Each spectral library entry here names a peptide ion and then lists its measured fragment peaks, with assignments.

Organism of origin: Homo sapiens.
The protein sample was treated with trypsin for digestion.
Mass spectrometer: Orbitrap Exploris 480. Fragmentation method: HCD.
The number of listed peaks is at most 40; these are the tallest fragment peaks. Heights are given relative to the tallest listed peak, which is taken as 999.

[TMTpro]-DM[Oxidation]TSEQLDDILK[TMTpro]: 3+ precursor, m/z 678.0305
110.071:263
120.081:88
136.076:87
159.092:147
197.128:68
199.071:116 internal-SE-H2O
201.123:64
217.082:79 internal-SE
230.170:283
240.098:102 internal-EQ-H2O
258.108:63 internal-EQ
284.142:66
305.214:205 cleaved tag
325.660:56
344.145:100 internal-LDD
360.171:132
369.176:162
388.288:110
418.299:109
420.241:191 b1
433.697:81
451.320:999 y1
497.252:53
546.358:56
564.404:774 y2
567.277:152 b2
603.379:201
604.326:55 b3-CH4SO
668.324:265 b3
691.357:60 b4-CH4SO
716.463:101
737.347:89 b4-H2O
755.357:207 b4
792.515:77 y4
820.401:110 b5-CH4SO
884.399:245 b5
907.542:86 y5
948.460:86 b6-CH4SO
1012.458:184 b6
1355.596:56 b9
Assignment confidence: secure, 99%

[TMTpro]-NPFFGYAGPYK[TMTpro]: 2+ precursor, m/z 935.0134
110.071:178
112.050:53
120.081:104 Imm-F
136.062:53
136.076:117 Imm-Y
152.057:93
175.119:107
217.133:123 internal-PF-CO
230.170:445
245.128:115 internal-PF
248.194:86
305.214:290 cleaved tag
388.288:87
391.262:264 a1
418.254:55
419.257:999 b1
449.218:61 internal-PFFG
451.320:421 y1
516.310:128 b2
584.286:83
611.333:50
614.383:53 y2
631.341:50
635.384:213 a3
663.378:280 b3
711.436:368 y3
768.457:546 y4
782.451:118 a4
810.446:159 b4
839.494:255 y5
867.468:165 b5
1002.545:142
1030.532:140 b6
1059.579:173 y7
1101.569:89 b7
1158.590:60 b8
1206.647:87 y8
1450.769:91 y10
1711.887:84
1712.889:126
Assignment confidence: secure, 99%

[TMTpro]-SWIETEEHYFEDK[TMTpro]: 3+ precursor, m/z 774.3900
110.071:999 Imm-H
120.081:196 Imm-F
136.076:93 Imm-Y
159.076:54
159.091:48 Imm-W
175.119:76
186.124:53
213.087:64 internal-ET-H2O
221.103:52
230.170:209
231.097:55 internal-ET
267.109:70 internal-EH
273.134:60 internal-HY-CO
301.129:54 internal-HY
305.214:154 cleaved tag
388.288:64
392.246:106 b1
418.298:162
451.320:223 y1
475.319:57
509.749:53
566.346:122 y2
578.325:183 b2
604.363:95
629.814:68
658.825:90 b8++
691.410:220 b3
695.389:137 y3
711.347:59
719.389:159
820.453:199 b4
833.432:453
842.458:245 y4
869.898:48
921.500:80 b5
946.517:78
1005.521:139 y5
1050.543:151 b6
1060.560:95
1179.585:294 b7
Assignment confidence: secure, 99%

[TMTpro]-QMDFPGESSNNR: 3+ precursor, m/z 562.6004
110.071:134
112.087:74 Imm-R-NH3
120.081:999 Imm-F
136.076:54
155.081:186 internal-PG
158.092:114 y1-NH3
159.091:138
175.119:489 y1
230.170:193
247.074:55 internal-MD
284.124:81 internal-PGE
305.214:142 cleaved tag
345.224:135
350.719:88
405.277:65 a1
430.696:103 y8++
433.272:506 b1
451.320:58
474.282:92
490.236:102 y4
554.291:367
564.313:115 b2
577.268:301 y5
634.299:100
650.330:124
679.340:821 b3
690.357:64
706.311:150 y6
745.322:55 y7-H2O
763.332:584 y7
798.413:97 a4
820.379:83
826.407:105 b4
836.411:70
860.384:353 y8
951.461:98
966.481:111
967.474:181
968.486:340
969.488:351
Assignment confidence: secure, 99%

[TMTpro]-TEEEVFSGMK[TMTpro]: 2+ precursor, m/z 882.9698
110.071:132
112.051:117
120.081:162 Imm-F
136.062:161
136.076:63
152.057:187
173.149:121
175.119:102
230.170:875
305.214:425 cleaved tag
312.049:63
362.236:83
378.267:89 a1
388.287:154
406.262:320 b1
451.319:490 y1
507.309:85 a2
535.304:198 b2
582.360:103 y2
636.352:82 a3
639.381:344 y3
664.348:301 b3
726.414:388 y4
765.394:222 a4
793.390:999 b4
864.464:161 a5
873.482:407 y5
892.458:631 b5
972.550:142 y6
1011.534:71 a6
1039.527:314 b6
1101.596:62 y7
1126.558:151 b7
1165.567:85 b8-H2O
1183.581:118 b8
1314.618:72 b9
1535.767:67
1607.808:218
1608.811:329
1609.814:374
Assignment confidence: secure, 99%

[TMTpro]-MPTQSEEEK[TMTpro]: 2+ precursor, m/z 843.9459
112.051:161
136.062:319
138.055:45
152.057:323
171.113:42 internal-PT-CO
173.117:43
173.150:59
175.119:47
194.115:43
199.108:41 internal-PT
230.170:412
248.194:75
304.231:49
305.215:485 cleaved tag
309.156:59 internal-PTQ-H2O
312.049:116
327.167:51 internal-PTQ
360.257:50
388.289:72
408.260:486 a1
436.255:999 b1
451.320:260 y1
580.362:163 y2
634.357:61 b3
709.407:130 y3
762.415:68 b4
838.447:58 y4
925.481:159 y5
978.488:58 b6
1022.478:47
1096.524:113
1097.523:114
1236.578:42 b8
1251.640:327 y8
1513.759:42
1514.758:48
1529.759:46
1530.758:92
1531.771:189
1532.771:234
Assignment confidence: secure, 99%